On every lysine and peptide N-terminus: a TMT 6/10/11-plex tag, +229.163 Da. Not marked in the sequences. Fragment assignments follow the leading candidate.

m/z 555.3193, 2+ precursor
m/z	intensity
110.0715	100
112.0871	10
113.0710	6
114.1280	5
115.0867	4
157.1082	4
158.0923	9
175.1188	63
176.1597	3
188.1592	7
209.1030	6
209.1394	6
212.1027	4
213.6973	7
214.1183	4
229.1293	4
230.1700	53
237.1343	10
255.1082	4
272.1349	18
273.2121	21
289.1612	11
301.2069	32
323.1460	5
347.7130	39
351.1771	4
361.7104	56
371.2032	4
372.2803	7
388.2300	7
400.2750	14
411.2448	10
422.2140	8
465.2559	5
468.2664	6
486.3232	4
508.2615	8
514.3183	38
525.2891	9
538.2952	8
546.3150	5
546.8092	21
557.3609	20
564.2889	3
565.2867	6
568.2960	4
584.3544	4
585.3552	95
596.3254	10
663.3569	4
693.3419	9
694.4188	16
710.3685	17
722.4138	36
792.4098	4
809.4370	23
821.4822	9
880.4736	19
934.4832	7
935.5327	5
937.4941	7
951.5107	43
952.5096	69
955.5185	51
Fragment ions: y1 (175.1188); y2 (289.1612); y3 (388.2300); y4 (525.2891); y5 (596.3254); y6 (710.3685); y7 (809.4370); b1 (301.2069); b2 (400.2750); b3 (514.3183); b4 (585.3552); b5 (722.4138); b5^2+ (361.7104); b6 (821.4822); b6^2+ (411.2448); b7 (935.5327); b7^2+ (468.2664); y1-18 (157.1082); y1-17 (158.0923); y2-17 (272.1349); y3-17 (371.2032); y4-17 (508.2615); y6-17 (693.3419); y7-17 (792.4098); a1 (273.2121); a2 (372.2803); a3 (486.3232); a4 (557.3609); a5 (694.4188); prec-18^2+ (546.3150); prec-17^2+ (546.8092); AH internal (209.1030); HV-28 internal (209.1394); VN internal (214.1183); HV internal (237.1343); NAH internal (323.1460); HVN internal (351.1771); VNAH internal (422.2140); imm. H (110.0715); imm. R-17 (112.0871); intact tag (230.1700)
Match: AVNAHVNR (0.99)
Elemental formula: C44[13C]4H81N16[15N]O13
Monoisotopic mass: 1108.6304 Da
Precursor error: -5.7 ppm
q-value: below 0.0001
Protein: Nipsnap homolog 3B (NIPSNAP3A, A0A9L0T788)
Residues: 148-155
Organism: Equus caballus
Residues whose order the peaks leave open: none

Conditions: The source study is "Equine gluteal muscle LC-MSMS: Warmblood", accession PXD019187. organism=Equus caballus. Recorded for this sample: strain: Warmblood; material: gluteus medius muscle; mixed groups: myofibrillar myopathy and control horses in one TMT10 set; extract: RIPA buffer protein extract, tryptic peptides. The proteins were cleaved with trypsin. The data come from Q Exactive HF.